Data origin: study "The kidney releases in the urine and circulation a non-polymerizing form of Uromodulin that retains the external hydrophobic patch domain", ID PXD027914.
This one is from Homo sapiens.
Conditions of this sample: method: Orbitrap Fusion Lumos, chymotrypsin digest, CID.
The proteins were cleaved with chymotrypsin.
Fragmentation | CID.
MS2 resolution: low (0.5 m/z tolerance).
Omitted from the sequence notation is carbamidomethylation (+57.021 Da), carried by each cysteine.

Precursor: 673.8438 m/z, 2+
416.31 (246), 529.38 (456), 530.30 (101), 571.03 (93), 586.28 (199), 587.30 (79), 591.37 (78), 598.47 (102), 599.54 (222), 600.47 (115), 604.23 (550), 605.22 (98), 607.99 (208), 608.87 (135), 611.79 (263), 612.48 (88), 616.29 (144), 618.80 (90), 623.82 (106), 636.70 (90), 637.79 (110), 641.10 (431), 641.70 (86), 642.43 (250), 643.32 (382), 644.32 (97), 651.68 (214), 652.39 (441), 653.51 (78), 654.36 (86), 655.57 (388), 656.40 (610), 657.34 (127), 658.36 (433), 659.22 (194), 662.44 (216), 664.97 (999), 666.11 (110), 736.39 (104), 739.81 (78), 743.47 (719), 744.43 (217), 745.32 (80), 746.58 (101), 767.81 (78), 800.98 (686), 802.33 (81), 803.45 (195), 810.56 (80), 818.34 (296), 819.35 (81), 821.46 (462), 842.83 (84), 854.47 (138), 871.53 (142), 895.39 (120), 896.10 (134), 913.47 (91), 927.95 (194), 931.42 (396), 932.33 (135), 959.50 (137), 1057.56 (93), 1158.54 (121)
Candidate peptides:
1. SDGQSETILGGLGL [90%]
Theoretical neutral mass: 1345.6725 Da; Intensity explained: 38%; Cleavages seen: 6 of 13; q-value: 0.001
Peak annotations: parent-H2O++ (664.97), y8 (743.47), b6 (604.23), y6 (529.38), b9 (931.42), b8 (818.34), y7 (642.43), y5 (416.31), y8 isotope (744.43), b6-H2O (586.28), y9-H2O (854.47), y10 (959.50), b9 isotope (932.33), b12 (1158.54), y6 isotope (530.30), b6 isotope (605.22), b9-H2O (913.47), b8 isotope (819.35)